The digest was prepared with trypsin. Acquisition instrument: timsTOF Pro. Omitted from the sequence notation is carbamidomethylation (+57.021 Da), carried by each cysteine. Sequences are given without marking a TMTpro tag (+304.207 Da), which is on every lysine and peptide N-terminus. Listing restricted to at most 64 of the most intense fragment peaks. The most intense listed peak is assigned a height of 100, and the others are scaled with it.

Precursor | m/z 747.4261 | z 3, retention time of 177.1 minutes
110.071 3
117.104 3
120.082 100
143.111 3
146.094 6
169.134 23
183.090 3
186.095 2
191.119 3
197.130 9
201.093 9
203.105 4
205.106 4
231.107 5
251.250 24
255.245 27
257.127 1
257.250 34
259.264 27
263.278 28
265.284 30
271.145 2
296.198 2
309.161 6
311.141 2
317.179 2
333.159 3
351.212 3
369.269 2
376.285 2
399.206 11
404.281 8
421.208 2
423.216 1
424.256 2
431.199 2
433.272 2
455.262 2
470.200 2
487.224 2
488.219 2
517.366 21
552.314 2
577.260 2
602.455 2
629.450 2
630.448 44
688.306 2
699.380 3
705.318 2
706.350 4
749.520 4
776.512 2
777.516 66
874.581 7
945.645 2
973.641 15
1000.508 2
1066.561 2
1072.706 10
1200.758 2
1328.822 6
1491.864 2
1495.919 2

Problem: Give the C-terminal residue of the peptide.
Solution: A = alanine.

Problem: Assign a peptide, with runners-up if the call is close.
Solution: {"VLIFPVVQQFTEAFVQA": "99%"}

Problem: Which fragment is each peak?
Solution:
120.082 immonium F
296.198 internal PVV
317.179 y3
376.285 a1
404.281 b1
424.256 internal PVVQ
455.262 internal VVQQ
517.366 b2
552.314 internal PVVQQ
602.455 a3
630.448 b3
699.380 internal PVVQQF
749.520 a4
777.516 b4
945.645 a6
973.641 b6
1072.706 b7
1200.758 b8
1328.822 b9

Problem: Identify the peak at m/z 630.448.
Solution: The ion at m/z 630.448 is b3, corresponding to the first 3 residues (VLI), charge 1+.

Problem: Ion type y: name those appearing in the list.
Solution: y3.

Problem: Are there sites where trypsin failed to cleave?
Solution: The peptide contains none.

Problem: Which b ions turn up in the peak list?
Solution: b1, b2, b3, b4, b6, b7, b8 and b9.